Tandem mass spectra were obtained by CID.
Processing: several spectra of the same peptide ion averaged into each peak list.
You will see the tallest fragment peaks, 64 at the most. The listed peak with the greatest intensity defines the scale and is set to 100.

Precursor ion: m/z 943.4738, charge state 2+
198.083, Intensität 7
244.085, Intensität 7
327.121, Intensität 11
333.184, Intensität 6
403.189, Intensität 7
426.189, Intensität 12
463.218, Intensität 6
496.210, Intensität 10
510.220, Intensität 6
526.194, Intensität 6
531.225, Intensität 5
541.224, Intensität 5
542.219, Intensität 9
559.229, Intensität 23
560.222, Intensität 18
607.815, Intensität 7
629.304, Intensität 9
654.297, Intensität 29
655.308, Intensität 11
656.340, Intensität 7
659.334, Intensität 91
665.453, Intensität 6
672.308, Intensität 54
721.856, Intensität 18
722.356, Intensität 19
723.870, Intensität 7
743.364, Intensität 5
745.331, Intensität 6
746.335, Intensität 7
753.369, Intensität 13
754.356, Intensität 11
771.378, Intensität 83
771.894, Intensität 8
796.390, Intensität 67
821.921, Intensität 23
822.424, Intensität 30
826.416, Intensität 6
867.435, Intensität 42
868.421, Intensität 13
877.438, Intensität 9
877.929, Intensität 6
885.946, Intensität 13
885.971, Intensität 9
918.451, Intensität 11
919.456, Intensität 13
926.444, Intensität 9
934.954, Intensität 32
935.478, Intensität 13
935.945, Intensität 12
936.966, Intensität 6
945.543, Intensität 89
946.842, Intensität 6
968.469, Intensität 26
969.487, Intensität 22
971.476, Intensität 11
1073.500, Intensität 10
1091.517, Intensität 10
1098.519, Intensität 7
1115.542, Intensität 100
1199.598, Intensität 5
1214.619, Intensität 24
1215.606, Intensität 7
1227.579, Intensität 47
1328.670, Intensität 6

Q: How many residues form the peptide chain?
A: 17 residues.

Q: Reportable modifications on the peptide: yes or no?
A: Yes; deamidation on N1.

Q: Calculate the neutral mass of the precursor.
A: Neutral mass = 2 × (m/z − 1.00728) = 1884.933 Da.

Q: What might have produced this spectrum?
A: N[Deamidated]QTVDLVFTAHPTQSAR
Match confidence: 98%

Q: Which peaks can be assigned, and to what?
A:
244.085: b2+
327.121: b3-H2O+
333.184: y3+
426.189: b4-H2O+
541.224: b5-H2O+
542.219: b5-NH3+
559.229: b5+
607.815: y11++
654.297: b6-H2O+
655.308: b6-NH3+
659.334: y6+
672.308: b6+
721.856: y13++
722.356: y13++ 13C
753.369: b7-H2O+
754.356: b7-NH3+
771.378: b7+
796.390: y7+
821.921: y15++
822.424: y15++ 13C
867.435: y8+
877.438: y16-NH3++
877.929: y16-NH3++ 13C
885.971: y16++
918.451: b8+
934.954: p-NH3++
968.469: y9+
969.487: y9+ 13C
1073.500: b10-NH3+
1098.519: y10-NH3+
1115.542: y10+
1199.598: a11+
1214.619: y11+
1215.606: y11+ 13C
1227.579: b11+

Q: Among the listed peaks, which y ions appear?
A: y3, y6, y7, y8, y9, y10, y11, y13, y15 and y16.